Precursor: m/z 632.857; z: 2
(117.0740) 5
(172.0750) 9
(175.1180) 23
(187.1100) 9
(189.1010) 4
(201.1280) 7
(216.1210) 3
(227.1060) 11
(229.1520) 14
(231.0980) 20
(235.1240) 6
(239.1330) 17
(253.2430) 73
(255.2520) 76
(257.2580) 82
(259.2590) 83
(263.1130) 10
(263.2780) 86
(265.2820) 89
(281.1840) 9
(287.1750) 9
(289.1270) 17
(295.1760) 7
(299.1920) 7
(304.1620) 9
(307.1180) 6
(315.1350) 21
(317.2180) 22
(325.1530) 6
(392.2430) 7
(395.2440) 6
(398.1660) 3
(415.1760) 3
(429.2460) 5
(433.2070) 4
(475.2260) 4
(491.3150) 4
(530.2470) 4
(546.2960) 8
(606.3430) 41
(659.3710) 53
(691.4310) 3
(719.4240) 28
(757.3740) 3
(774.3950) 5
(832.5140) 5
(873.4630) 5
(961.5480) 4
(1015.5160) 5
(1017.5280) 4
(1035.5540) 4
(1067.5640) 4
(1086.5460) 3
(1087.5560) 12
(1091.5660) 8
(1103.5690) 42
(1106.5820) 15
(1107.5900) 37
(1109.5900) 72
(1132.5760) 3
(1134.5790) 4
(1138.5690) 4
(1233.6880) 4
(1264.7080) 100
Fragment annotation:
175.1180 → y(1)+
304.1620 → y(2)+
433.2070 → y(3)+
546.2960 → y(4)+
659.3710 → y(5)+
774.3950 → y(6)+
873.4630 → y(7)+
392.2430 → b(1)+
491.3150 → b(2)+
606.3430 → b(3)+
719.4240 → b(4)+
832.5140 → b(5)+
961.5480 → b(6)+
757.3740 → y(6)-NH3+
691.4310 → a(4)+
1264.7080 → precursor+
Leading candidate: (+304.21)-SVDILEER
Assignment confidence: confident
Competing matches: -
Modified residues: a TMTpro tag on the N-terminus
Molecular formula: C48[13C]7H94N12[15N]2O19
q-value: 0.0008
Neutral mass: 1263.699 Da

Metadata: The analysed material came from Cricetulus griseus. The sample: run type: fraction series; strain: CHO-K1 GS; material: cells; extract: tryptic peptides, high pH reversed-phase fraction; fraction: fraction 1. The protease here was trypsin. Measured on timsTOF Pro.